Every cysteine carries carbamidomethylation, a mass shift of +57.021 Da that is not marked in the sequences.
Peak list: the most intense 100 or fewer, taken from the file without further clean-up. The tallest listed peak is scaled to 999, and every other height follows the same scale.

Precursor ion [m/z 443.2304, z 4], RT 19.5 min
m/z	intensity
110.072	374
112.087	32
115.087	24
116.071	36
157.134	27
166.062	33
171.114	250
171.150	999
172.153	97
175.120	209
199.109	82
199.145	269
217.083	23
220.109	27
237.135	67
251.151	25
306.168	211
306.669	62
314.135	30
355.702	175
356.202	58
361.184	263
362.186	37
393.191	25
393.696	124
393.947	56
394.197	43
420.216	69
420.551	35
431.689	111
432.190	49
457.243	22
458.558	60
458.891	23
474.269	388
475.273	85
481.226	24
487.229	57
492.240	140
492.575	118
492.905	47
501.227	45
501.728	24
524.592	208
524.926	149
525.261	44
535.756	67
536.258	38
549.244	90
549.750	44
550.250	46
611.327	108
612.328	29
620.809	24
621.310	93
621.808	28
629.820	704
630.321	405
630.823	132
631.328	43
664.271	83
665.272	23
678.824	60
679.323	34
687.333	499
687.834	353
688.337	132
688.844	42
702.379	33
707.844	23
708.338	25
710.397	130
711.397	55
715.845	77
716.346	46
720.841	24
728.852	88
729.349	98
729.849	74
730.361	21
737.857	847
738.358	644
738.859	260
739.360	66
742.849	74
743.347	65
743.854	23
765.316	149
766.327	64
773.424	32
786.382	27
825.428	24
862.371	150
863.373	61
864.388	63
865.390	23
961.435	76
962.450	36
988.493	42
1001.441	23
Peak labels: 171.150 (a(2)), 737.857 (y(13)^2), 629.820 (y(11)^2), 738.358 (y(13)^2+i), 687.333 (y(12)^2), 630.321 (y(11)^2+i), 474.269 (y(4)), 110.072 (Imm-H), 687.834 (y(12)^2+i), 199.145 (b(2)), 361.184 (y(3)), 738.859 (y(13)^2+2i), 171.114 (int(LG)), 306.168 (y(5)^2), 175.120 (y(1)), 524.592 (y(14)^3), 355.702 (y(6)^2), 524.926 (y(14)^3+i), 492.240 (y(13)^3), 630.823 (y(11)^2+2i), 688.337 (y(12)^2+2i), 710.397 (y(6)), 393.696 (y(14)^4), 492.575 (y(13)^3+i), 611.327 (y(5)), 729.349 (y(13)-NH3^2), 172.153 (a(2)+i), 621.310 (y(11)-NH3^2), 728.852 (y(13)-H2O^2), 475.273 (y(4)+i), 199.109 (int(PT)), 729.849 (y(13)-NH3^2+i), 420.216 (y(11)^3), 237.135 (int(VH)), 739.360 (y(13)^2+3i), 306.669 (y(5)^2+i), 678.824 (y(12)-NH3^2), 458.558 (y(12)^3), 356.202 (y(6)^2+i), 393.947 (y(14)^4+i), 711.397 (y(6)+i), 492.905 (y(13)^3+2i), 525.261 (y(14)^3+2i), 394.197 (y(14)^4+2i), 631.328 (y(11)^2+3i), 988.493 (y(8)), 688.844 (y(12)^2+3i), 362.186 (y(3)+i), 420.551 (y(11)^3+i), 679.323 (y(12)-NH3^2+i), 112.087 (Imm-R-NH3), 314.135 (int(PTD)), 612.328 (y(5)+i), 621.808 (y(11)-NH3^2+i), 786.382 (y(14)^2), 251.151 (int(HL)), 825.428 (y(7)), 620.809 (y(11)-H2O^2), 217.083 (int(TD)), 458.891 (y(12)^3+i), 457.243 (y(4)-NH3)
Peptide matches:
- VVPTDGGRYDVHLGER - confident
Formula: C76H120N24O25
Error: +3.9 ppm
Intensity explained: 83%
Backbone bonds with an ion: 11 of 15
From protein: Triacylglycerol hydrolase DDHD2 (DDHD2, O94830)
Location: 81-96
Observed mass: 1768.892 Da
Stretches of unproven order: G6-R8, G14-E15

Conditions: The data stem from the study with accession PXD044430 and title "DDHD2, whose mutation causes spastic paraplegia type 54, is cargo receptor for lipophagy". Organism(s): Homo sapiens. Sample conditions: strain: 293T; material: cell lysate; genotype: FLAG-DDHD2 overexpression; treatment: oleic acid; extract: anti-FLAG immunoprecipitation. The peptides come from proteins digested with trypsin. Fragmentation: HCD; instrument: Orbitrap Fusion Lumos.